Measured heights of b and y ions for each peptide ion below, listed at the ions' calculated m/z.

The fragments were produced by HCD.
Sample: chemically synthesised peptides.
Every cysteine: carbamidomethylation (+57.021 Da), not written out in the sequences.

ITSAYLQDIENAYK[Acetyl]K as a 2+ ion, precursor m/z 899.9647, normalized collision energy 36
147.113=18 (y1)
215.139=42 (b2)
302.171=6 (b3)
317.218=100 (y2)
373.208=17 (b4)
480.282=62 (y3)
536.271=20 (b5)
551.319=41 (y4)
665.362=56 (y5)
794.404=56 (y6)
907.488=36 (y7)
1022.515=51 (y8)
1134.568=12 (b10)
1150.574=43 (y9)
1263.658=41 (y10)
1426.721=14 (y11)

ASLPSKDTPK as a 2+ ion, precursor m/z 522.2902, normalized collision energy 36
147.113=7 (y1)
159.076=11 (b2)
244.166=15 (y2)
345.213=12 (y3)
386.714=61 (y7²⁺)
443.256=10 (y8²⁺)
460.240=5 (y4)
588.335=7 (y5)
675.367=26 (y6)
772.420=100 (y7)
800.415=3 (b8)
885.504=5 (y8)
972.536=2 (y9)

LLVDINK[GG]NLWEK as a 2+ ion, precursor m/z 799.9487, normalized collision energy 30
147.113=14 (y1)
227.175=100 (b2)
276.155=17 (y2)
326.244=8 (b3)
441.271=30 (b4)
462.235=24 (y3)
523.275=6 (y7²⁺)
554.355=4 (b5)
575.319=11 (y4)
579.817=9 (y8²⁺)
637.330=13 (y9²⁺)
668.398=2 (b6)
686.865=34 (y10²⁺)
689.362=24 (y5)
743.407=14 (y11²⁺)
910.536=5 (b7)
931.500=19 (y6)
1024.579=3 (b8)
1045.542=54 (y7)
1137.663=4 (b9)
1158.627=24 (y8)
1273.654=57 (y9)
1372.722=36 (y10)
1485.806=2 (y11)

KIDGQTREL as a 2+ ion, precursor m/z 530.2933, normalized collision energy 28
242.186=9 (b2)
357.213=12 (b3)
400.225=2 (b7²⁺)
417.246=2 (y3)
464.746=7 (b8²⁺)
466.246=1 (y8²⁺)
518.293=6 (y4)
542.293=1 (b5)
646.352=3 (y5)
703.373=34 (y6)
818.400=100 (y7)
931.484=52 (y8)

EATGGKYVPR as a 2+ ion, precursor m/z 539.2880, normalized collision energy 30
175.119=9 (y1)
201.087=20 (b2)
272.172=38 (y2)
302.135=4 (b3)
331.703=3 (y5²⁺)
359.156=1 (b4)
360.214=9 (y6²⁺)
371.240=16 (y3)
388.724=25 (y7²⁺)
416.178=2 (b5)
439.248=100 (y8²⁺)
474.767=39 (y9²⁺)
534.303=55 (y4)
544.273=2 (b6)
662.398=11 (y5)
707.336=4 (b7)
719.420=17 (y6)
776.441=43 (y7)
806.404=6 (b8)
877.489=29 (y8)
948.526=2 (y9)

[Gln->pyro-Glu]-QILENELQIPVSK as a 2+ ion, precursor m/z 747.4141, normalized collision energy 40
147.113=18 (y1)
225.123=6 (b2)
234.145=52 (y2)
333.213=10 (y3)
338.207=20 (b3)
430.266=100 (y4)
467.250=5 (b4)
543.350=12 (y5)
581.293=3 (b5)
671.409=4 (y6)
710.336=24 (b6)
784.493=3 (y7)
1027.578=3 (y9)

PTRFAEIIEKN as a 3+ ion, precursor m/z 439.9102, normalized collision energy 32
133.061=31 (y1)
178.108=2 (b3²⁺)
199.108=3 (b2)
251.642=3 (b4²⁺)
252.145=3 (y4²⁺)
261.156=30 (y2)
287.161=11 (b5²⁺)
351.682=22 (b6²⁺)
355.209=5 (b3)
390.198=19 (y3)
408.224=7 (b7²⁺)
408.727=2 (y7²⁺)
464.766=2 (b8²⁺)
502.277=5 (b4)
503.282=18 (y4)
573.314=18 (b5)
610.835=6 (y10²⁺)
616.366=5 (y5)
702.357=100 (b6)
815.441=33 (b7)
816.446=16 (y7)
928.525=10 (b8)
1057.568=4 (b9)

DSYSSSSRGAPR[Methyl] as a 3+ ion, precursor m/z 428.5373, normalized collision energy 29
189.135=2 (y1)
203.066=7 (b2)
286.187=1 (y2)
329.193=1 (y6²⁺)
372.709=7 (y7²⁺)
414.246=3 (y4)
416.225=24 (y8²⁺)
459.741=100 (y9²⁺)
541.273=72 (y10²⁺)
584.789=6 (y11²⁺)

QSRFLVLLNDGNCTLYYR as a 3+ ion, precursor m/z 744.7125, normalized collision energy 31
175.119=17 (y1)
260.137=1 (b4²⁺)
316.679=6 (b5²⁺)
338.182=37 (y2)
366.214=9 (b6²⁺)
372.199=3 (b3)
422.756=12 (b7²⁺)
438.208=3 (y6²⁺)
479.298=1 (b8²⁺)
501.246=47 (y3)
519.267=4 (b4)
593.833=1 (b10²⁺)
614.330=31 (y4)
632.352=26 (b5)
694.817=1 (y11²⁺)
715.377=41 (y5)
731.420=87 (b6)
759.380=1 (b13²⁺)
844.504=100 (b7)
875.408=32 (y6)
957.588=35 (b8)
989.451=18 (y7)
1046.472=38 (y8)
1071.631=9 (b9)
1161.499=27 (y9)
1186.658=6 (b10)
1275.542=29 (y10)
1357.722=1 (b12)
1388.626=5 (y11)

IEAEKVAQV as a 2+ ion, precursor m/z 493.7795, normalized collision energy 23
118.086=14 (y1)
243.134=68 (b2)
246.145=7 (y2)
314.171=7 (b3)
317.182=2 (y3)
416.250=2 (y4)
435.240=21 (b8²⁺)
437.237=9 (y8²⁺)
443.214=5 (b4)
544.345=5 (y5)
670.377=5 (b6)
673.388=10 (y6)
741.414=9 (b7)
744.425=100 (y7)
869.473=16 (b8)
873.468=22 (y8)

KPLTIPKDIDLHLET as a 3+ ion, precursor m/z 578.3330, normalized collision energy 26
120.066=15 (y1)
226.155=25 (b2)
249.108=11 (y2)
339.239=6 (b3)
362.192=9 (y3)
389.763=6 (b7²⁺)
440.287=6 (b4)
447.276=21 (b8²⁺)
499.251=6 (y4)
503.818=9 (b9²⁺)
553.371=43 (b5)
561.332=34 (b10²⁺)
590.814=21 (y10²⁺)
612.335=23 (y5)
617.874=6 (b11²⁺)
647.356=4 (y11²⁺)
650.424=6 (b6)
686.403=53 (b12²⁺)
697.880=6 (y12²⁺)
727.362=17 (y6)
742.945=43 (b13²⁺)
754.422=15 (y13²⁺)
778.519=4 (b7)
802.948=100 (y14²⁺)
807.467=23 (b14²⁺)
840.446=9 (y7)
955.473=25 (y8)
1083.568=4 (y9)
1180.621=6 (y10)

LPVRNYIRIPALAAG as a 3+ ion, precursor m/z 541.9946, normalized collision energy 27
147.076=13 (y2)
218.114=2 (y3)
647.393=19 (b11²⁺)
703.935=54 (b12²⁺)
739.454=100 (b13²⁺)
755.946=1 (y14²⁺)
774.972=3 (b14²⁺)